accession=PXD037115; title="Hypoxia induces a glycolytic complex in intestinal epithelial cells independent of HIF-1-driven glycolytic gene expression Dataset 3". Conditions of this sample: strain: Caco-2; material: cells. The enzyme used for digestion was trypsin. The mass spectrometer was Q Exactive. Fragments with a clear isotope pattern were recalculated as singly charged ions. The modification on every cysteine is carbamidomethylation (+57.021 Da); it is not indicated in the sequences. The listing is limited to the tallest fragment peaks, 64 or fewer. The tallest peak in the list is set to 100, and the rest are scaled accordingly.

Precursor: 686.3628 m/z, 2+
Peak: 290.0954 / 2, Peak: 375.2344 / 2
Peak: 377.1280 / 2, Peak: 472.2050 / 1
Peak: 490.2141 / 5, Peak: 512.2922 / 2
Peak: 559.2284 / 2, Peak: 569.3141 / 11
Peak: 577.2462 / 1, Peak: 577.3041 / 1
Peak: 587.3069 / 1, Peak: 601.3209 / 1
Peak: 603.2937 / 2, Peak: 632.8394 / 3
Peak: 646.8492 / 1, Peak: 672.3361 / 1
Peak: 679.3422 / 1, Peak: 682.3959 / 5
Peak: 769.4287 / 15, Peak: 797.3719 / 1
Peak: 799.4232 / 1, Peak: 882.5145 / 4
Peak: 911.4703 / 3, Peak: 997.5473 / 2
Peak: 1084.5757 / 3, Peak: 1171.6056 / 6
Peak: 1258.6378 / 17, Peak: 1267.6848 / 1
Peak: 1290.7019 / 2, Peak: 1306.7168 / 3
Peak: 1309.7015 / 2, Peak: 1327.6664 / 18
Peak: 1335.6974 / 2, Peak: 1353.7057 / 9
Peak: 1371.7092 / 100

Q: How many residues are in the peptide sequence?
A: It contains 13 residues.

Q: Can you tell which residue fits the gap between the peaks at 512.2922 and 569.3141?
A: The gap is 57.0219, which matches glycine (G), residue mass 57.0215.

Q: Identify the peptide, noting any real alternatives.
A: ISSSDLSLGHVTR - 99%

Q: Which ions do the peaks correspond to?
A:
internal SSD 290.0954
y3 375.2344
internal SSSD 377.1280
b5-18 472.2050
b5 490.2141
y4 512.2922
y5 569.3141
y11-18^2 577.3041
b6 603.2937
y6 682.3959
y7 769.4287
y8 882.5145
y9 997.5473
y10 1084.5757
y11 1171.6056
y12 1258.6378

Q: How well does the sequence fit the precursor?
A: Calculated m/z: 686.3650; error: -3.2 ppm.